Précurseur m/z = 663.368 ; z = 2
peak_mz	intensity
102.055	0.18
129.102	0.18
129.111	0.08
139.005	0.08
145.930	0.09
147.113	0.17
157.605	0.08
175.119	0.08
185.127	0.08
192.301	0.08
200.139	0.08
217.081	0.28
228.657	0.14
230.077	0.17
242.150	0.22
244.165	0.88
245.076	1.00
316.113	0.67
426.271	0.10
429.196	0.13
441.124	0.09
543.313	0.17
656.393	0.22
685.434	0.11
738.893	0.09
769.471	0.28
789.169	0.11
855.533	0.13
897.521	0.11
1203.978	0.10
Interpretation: DEALQILALDPK (0.99)
Backbone bonds with an ion: 8 of 11
Source protein: Activity-dependent neuroprotector homeobox protein 2 (ADNP2, Q6IQ32)
Position in protein: 1033-1044
Measured neutral mass: 1324.721 Da
Order not fixed by the main ion series: D1-E2, A8-D10
Matched peaks:
245.076	b(2)
244.165	y(2)
316.113	b(3)
769.471	y(7)
217.081	a(2)
656.393	y(6)
242.150	int(LQ)
129.102	y(1)-H2O
102.055	immonium E
543.313	y(5)
147.113	y(1)
429.196	b(4)
426.271	int(ALQI)
185.127	int(AL)

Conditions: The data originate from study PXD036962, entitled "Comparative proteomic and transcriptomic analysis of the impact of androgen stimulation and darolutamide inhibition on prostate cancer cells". The sample derives from Homo sapiens. Androgen-sensitive VCaP prostate cancer cells were stimulated with the synthetic androgen R1881 and treated with the AR antagonist darolutamide, and profiled by label-free proteomics at two time points. The study compares protein responses with transcript responses to androgen stimulation and AR inhibition. Experimental condition: strain: VCaP; material: prostate cancer cell line. The proteins were cleaved with trypsin. The spectra come from Q Exactive Plus, and fragmentation was by HCD.